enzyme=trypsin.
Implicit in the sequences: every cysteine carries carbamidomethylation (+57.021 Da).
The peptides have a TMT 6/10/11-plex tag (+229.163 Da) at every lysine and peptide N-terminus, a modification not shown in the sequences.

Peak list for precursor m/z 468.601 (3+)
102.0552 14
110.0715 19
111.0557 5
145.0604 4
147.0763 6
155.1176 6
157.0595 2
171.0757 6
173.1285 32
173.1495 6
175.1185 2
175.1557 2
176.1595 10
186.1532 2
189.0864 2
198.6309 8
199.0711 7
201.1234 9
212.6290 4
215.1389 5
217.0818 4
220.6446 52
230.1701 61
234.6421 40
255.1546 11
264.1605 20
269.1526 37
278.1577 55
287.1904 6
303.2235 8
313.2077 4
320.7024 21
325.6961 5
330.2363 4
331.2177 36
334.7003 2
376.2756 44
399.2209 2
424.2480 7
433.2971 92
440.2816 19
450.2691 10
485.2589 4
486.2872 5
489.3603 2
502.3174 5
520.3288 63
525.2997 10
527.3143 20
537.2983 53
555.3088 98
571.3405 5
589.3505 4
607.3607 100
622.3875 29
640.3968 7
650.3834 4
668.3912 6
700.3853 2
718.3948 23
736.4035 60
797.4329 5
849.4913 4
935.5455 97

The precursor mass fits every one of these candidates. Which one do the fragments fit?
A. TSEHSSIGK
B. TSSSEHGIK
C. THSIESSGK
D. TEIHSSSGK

C, that is, THSIESSGK. b and y ions matched: 4 for A, 5 for B, 15 for C and 8 for D.

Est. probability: 99%
Peak labels: imm E 102.0552, imm H 110.0715, int(SG) 145.0604, int(SI-CO) 173.1285, int(ES-CO) 189.0864, int(ES-H2O) 199.0711, int(SI) 201.1234, int(ES) 217.0818, cleaved tag 230.1701, b2++ 234.6421, b3-H2O++ 269.1526, b3++ 278.1577, a1+ 303.2235, b4-H2O++ 325.6961, b1+ 331.2177, b4++ 334.7003, y1+ 376.2756, b5++ 399.2209, y2+ 433.2971, a2+ 440.2816, b2-H2O+ 450.2691, y3-H2O+ 502.3174, y3+ 520.3288, a3+ 527.3143, y8++ 537.2983, b3+ 555.3088, y4-H2O+ 589.3505, y4+ 607.3607, a4+ 640.3968, b4-H2O+ 650.3834, b4+ 668.3912, y5-H2O+ 718.3948, y5+ 736.4035, b5+ 797.4329, y6+ 849.4913